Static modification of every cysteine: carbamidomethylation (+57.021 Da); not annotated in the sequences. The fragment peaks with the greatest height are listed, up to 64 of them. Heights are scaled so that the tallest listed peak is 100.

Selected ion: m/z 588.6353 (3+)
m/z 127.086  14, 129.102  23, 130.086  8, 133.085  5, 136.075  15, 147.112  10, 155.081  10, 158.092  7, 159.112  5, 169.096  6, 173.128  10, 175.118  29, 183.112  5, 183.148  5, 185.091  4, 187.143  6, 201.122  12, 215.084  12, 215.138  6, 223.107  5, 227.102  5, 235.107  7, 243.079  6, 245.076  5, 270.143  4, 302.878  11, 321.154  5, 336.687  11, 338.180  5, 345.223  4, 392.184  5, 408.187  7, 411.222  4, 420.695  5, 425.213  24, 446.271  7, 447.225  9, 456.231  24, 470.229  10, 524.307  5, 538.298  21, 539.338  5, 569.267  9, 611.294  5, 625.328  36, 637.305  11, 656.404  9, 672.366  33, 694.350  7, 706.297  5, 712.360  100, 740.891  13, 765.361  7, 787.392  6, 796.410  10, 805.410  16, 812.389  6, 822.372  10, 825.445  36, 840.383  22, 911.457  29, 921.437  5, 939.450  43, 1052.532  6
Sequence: GPEERPSSVLSSLSYR - 99%
Modifications: none | Calculated mass: 1762.8850 Da | Mass error: -0.5 ppm | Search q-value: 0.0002 | Protein's organism: Mus musculus | Neutral mass: 1762.884 Da | Order taken from the database: G1-P2, E4-R5, P6-S8
Peak labels: 712.360 (y6) | 939.450 (b9) | 625.328 (y5) | 825.445 (y7) | 911.457 (a9) | 175.118 (y1) | 425.213 (y3) | 840.383 (b8) | 538.298 (y4) | 805.410 (y14^2) | 136.075 (imm(Y)) | 127.086 (a2) | 740.891 (y13^2) | 201.122 (int(LS)) | 155.081 (b2) | 822.372 (b8-H2O) | 470.229 (b9^2) | 796.410 (y14-H2O^2) | 173.128 (int(LS-CO)) | 569.267 (b5) | 694.350 (y6-H2O) | 158.092 (y1-NH3) | 408.187 (y3-NH3) | 1052.532 (b10) | 812.389 (a8) | 227.102 (int(PE)) | 338.180 (y2) | 321.154 (y2-NH3) | 420.695 (b8^2) | 921.437 (b9-H2O) | 183.112 (int(LS-H2O)) | 185.091 (int(PS))

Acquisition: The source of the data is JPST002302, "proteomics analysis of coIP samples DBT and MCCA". The biological source of the sample is Mus musculus. Conditions of this sample: genotype: wild type; treatment: anti-MCCA antibody pull-down. Digest: trypsin. Spectra from Q Exactive, fragmentation method HCD.